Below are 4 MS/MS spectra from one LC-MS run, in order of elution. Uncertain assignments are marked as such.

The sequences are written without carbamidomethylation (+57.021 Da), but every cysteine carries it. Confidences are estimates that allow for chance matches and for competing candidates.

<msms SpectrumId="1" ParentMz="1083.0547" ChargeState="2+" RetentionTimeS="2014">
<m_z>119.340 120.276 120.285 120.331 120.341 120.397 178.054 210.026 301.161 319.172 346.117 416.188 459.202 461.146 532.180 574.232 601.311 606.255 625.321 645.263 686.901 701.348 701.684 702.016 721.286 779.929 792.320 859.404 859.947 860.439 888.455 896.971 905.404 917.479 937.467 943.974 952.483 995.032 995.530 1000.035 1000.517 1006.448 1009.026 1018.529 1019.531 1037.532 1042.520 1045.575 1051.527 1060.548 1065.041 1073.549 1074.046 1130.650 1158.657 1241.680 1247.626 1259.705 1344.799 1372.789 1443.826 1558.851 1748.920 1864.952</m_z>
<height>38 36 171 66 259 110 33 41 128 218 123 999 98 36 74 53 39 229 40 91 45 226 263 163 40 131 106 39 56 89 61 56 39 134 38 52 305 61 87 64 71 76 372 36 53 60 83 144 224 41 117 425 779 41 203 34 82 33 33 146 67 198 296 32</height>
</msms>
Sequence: GSRN[Deamidated]GKTSKKITIADCGQLE with an M+1 precursor
P(correct): 0.80
Fragment ions:
- b3, 301.16
- int(CGQ), 346.12
- b4, 416.19
- int(CGQL), 459.20
- int(DCGQ), 461.15
- b6, 601.31
- y5, 606.26
- b13^2, 686.90
- y6, 721.29
- b15^2, 779.93
- y7, 792.32
- b16^2, 859.95
- b17^2, 888.46
- y8, 905.40
- b9, 917.48
- b18-NH3^2, 943.97
- b18^2, 952.48
- b19-NH3^2, 1000.52
- y9, 1006.45
- b19^2, 1009.03
- b10, 1045.58
- parent-H2O^2, 1073.55
- parent-NH3^2, 1074.05
- b11, 1158.66
- y11, 1247.63
- b12, 1259.71
- a13, 1344.80
- b13, 1372.79
- b14, 1443.83
- b15, 1558.85
- y16, 1748.92

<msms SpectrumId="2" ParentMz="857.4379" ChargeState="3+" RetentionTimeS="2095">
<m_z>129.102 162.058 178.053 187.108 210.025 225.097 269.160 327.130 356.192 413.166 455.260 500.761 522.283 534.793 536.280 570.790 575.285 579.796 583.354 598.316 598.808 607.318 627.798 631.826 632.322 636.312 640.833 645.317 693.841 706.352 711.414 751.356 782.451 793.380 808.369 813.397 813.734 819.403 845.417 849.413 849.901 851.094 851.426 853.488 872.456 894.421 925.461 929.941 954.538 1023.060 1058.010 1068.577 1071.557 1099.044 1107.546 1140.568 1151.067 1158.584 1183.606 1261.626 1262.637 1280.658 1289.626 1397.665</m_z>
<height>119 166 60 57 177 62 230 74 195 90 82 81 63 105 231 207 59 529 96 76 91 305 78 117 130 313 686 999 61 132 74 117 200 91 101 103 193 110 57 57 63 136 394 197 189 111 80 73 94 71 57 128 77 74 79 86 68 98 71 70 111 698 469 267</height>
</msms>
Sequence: KKERNTDQASMPDNTAAQKVSHL with an M+1 precursor
P(correct): 0.90
Cleavages seen: 16 of 22
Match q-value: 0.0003
Residues the ladder does not order: E3-D7, H22-L23
Fragment ions:
- b2^2, 129.10
- int(VS), 187.11
- int(SH), 225.10
- y2, 269.16
- int(PDN), 327.13
- y3, 356.19
- y4, 455.26
- b8^2, 500.76
- y10^2, 534.79
- b9^2, 536.28
- b10-H2O^2, 570.79
- b10^2, 579.80
- y5, 583.35
- y12-H2O^2, 631.83
- y12-NH3^2, 632.32
- b11-H2O^2, 636.31
- y12^2, 640.83
- b11^2, 645.32
- b12^2, 693.84
- y13^2, 706.35
- y6, 711.41
- b13^2, 751.36
- y7, 782.45
- y16^2, 849.41
- b15-H2O^2, 849.90
- parent-H2O^3, 851.09
- parent-NH3^3, 851.43
- y8, 853.49
- b7, 872.46
- b16^2, 894.42
- b17^2, 929.94
- y9, 954.54
- b19^2, 1058.01
- y10, 1068.58
- b9, 1071.56
- b20-NH3^2, 1099.04
- b20^2, 1107.55
- b10-H2O, 1140.57
- b21^2, 1151.07
- b10, 1158.58
- y11, 1183.61
- a11, 1261.63
- y12-H2O, 1262.64
- y12, 1280.66
- b11, 1289.63

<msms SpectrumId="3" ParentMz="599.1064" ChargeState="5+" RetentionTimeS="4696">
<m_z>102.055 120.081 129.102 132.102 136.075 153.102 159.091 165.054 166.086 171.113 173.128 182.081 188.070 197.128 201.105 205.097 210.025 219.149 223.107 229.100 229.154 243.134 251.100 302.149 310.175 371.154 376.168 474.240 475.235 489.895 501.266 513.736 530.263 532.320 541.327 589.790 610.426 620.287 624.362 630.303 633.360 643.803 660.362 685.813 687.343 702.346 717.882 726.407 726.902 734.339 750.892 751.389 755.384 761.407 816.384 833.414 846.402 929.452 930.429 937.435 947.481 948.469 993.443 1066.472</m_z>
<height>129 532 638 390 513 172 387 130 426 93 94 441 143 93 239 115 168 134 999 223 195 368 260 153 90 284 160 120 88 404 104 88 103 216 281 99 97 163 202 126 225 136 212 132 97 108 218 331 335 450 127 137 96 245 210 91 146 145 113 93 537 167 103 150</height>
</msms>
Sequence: QGGAKRVIISAPSADAPMFVM[Oxidation]GVNHEKY with an M+2 precursor
P(correct): 0.85
Cleavages seen: 9 of 27
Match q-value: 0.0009
Residues the ladder does not order: Q1-A11, P12-D15, F19-V20, G22-E26
Fragment ions:
- immonium E, 102.06
- immonium F, 120.08
- immonium Y, 136.08
- y1, 182.08
- y2, 310.18
- int(PSAD), 371.15
- int(PMF), 376.17
- int(PMFV), 475.24
- y12^3, 489.90
- b11-H2O^2, 532.32
- b11^2, 541.33
- y10^2, 620.29
- b13-H2O^2, 624.36
- y11^2, 685.81
- b15-NH3^2, 717.88
- b15^2, 726.41
- b15^2+i, 726.90
- y12^2, 734.34
- y7, 846.40
- y8, 993.44

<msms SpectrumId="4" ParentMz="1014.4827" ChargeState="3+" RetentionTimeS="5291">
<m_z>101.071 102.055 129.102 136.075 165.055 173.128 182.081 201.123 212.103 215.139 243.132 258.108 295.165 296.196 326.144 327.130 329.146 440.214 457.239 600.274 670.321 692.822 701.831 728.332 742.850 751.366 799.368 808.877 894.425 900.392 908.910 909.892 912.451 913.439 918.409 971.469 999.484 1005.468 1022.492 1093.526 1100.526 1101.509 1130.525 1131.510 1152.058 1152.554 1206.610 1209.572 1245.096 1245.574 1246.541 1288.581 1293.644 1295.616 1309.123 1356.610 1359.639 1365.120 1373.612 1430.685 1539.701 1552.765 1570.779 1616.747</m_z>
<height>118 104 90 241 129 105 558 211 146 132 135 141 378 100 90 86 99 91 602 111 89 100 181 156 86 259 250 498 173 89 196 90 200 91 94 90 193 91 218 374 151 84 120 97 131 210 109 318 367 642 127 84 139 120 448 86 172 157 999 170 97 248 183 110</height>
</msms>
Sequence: ISLSQGNRDESTNVDMSLAQRDAQELY with an M+1 precursor
P(correct): 0.99
Cleavages seen: 16 of 26
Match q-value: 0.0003
Residues the ladder does not order: I1-S2, L3-E10, S11-N13
Fragment ions:
- immonium Q, 101.07
- immonium E, 102.06
- immonium Y, 136.08
- a2, 173.13
- y1, 182.08
- b2, 201.12
- int(EL-CO), 215.14
- int(EL), 243.13
- int(QE), 258.11
- y2, 295.17
- b3-H2O, 296.20
- int(NVD), 329.15
- b13-H2O^2, 692.82
- b13^2, 701.83
- b14-NH3^2, 742.85
- b14^2, 751.37
- b15^2, 808.88
- y7, 894.43
- b17-H2O^2, 908.91
- y8-NH3, 1005.47
- y8, 1022.49
- y9, 1093.53
- b10, 1100.53
- b21^2, 1152.06
- b21^2+i, 1152.55
- y10, 1206.61
- b22^2, 1209.57
- b23^2, 1245.10
- y11, 1293.64
- b24^2, 1309.12
- b25-NH3^2, 1365.12
- y13, 1539.70
- b15, 1616.75

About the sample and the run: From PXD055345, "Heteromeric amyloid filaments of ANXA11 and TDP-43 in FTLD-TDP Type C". This one is from Homo sapiens. The sample: material: prefrontal cortex, sarkosyl-insoluble filament extract; clinical group: FTLD-TDP type C; extract: sarkosyl-insoluble, chymotrypsin digest; fraction: 2. The digestion used chymotrypsin. Instrument used: Q Exactive Plus. Fragmentation used: HCD.